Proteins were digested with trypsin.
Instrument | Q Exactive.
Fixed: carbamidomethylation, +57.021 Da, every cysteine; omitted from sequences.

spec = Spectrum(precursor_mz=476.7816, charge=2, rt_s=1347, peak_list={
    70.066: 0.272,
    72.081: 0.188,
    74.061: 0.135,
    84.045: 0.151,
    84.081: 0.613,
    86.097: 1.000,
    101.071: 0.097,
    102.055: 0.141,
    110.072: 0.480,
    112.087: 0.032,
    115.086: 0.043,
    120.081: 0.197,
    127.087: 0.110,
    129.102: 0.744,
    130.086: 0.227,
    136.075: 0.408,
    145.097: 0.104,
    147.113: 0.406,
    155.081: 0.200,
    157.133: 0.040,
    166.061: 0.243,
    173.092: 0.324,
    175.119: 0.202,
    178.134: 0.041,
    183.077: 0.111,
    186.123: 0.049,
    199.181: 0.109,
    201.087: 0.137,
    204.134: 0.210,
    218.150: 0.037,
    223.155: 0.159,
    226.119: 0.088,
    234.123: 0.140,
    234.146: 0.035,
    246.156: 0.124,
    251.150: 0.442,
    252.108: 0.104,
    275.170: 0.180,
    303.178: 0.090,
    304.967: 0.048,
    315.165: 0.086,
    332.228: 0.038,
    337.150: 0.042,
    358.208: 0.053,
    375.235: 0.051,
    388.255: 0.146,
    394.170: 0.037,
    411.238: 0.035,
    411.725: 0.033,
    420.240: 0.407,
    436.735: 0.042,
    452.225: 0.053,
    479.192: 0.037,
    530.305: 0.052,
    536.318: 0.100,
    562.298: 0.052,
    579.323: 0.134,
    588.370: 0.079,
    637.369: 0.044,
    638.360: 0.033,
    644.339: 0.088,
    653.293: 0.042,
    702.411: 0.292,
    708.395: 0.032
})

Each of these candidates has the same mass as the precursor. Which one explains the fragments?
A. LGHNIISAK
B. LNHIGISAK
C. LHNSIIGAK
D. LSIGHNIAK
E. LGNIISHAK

The answer is C, LHNSIIGAK. The counts of b and y ions that match are 3 for A, 4 for B, 9 for C, 3 for D and 3 for E.

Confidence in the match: very strong
Peaks accounted for: y1 = 147.113; y2 = 218.150; y3 = 275.170; y4 = 388.255; y6 = 588.370; y7 = 702.411; y8++ = 420.240; b2 = 251.150; b4 = 452.225; y1-H2O = 129.102; y1-NH3 = 130.086; y8-H2O++ = 411.238; y8-NH3++ = 411.725; a2 = 223.155; int. NSI = 315.165; Imm-K-NH3 = 84.081; Imm-L/I = 86.097; Imm-H = 110.072